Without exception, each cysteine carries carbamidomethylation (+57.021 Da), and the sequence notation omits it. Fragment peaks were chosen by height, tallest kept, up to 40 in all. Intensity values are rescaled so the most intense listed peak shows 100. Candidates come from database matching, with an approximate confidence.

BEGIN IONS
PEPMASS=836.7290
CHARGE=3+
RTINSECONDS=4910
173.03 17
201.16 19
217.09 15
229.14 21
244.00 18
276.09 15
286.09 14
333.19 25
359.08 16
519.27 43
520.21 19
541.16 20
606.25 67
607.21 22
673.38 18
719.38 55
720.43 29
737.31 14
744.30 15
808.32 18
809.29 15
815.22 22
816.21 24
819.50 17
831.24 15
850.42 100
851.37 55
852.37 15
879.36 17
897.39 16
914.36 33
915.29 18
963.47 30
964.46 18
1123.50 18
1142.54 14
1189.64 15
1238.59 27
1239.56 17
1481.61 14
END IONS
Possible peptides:
- AEGSDVANAVLDGADCIMLSGETAK[+14.0157] (50%)
- AEGSDVANAVLDGADCIMLSGE[+14.0157]TAK (25%)
Fragment matches (top candidate): a2+ 173.03, b2+ 201.16, y3+ 333.19, y5+ 519.27, y5+ M+1 520.21, b6-H2O+ 541.16, y6+ 606.25, y6+ M+1 607.21, y7+ 719.38, y7+ M+1 720.43, b8+ 744.30, b9+ 815.22, y8+ 850.42, y8+ M+1 851.37, b10-NH3+ 897.39, b10+ 914.36, b10+ M+1 915.29, y9+ 963.47, y9+ M+1 964.46, y10+ 1123.50, b12+ 1142.54, y11+ 1238.59, y11+ M+1 1239.56, y14+ 1481.61

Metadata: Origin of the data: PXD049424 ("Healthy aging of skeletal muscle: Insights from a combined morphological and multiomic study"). organism=Homo sapiens. The sample: material: skeletal muscle biopsy; clinical group: healthy (no neuromuscular disorder); extract: whole tissue protein lysate, tryptic digest. Cleaved with trypsin. Acquisition details: instrument Orbitrap Fusion Lumos, fragmentation HCD. Fragment m/z values are accurate only to about 0.5.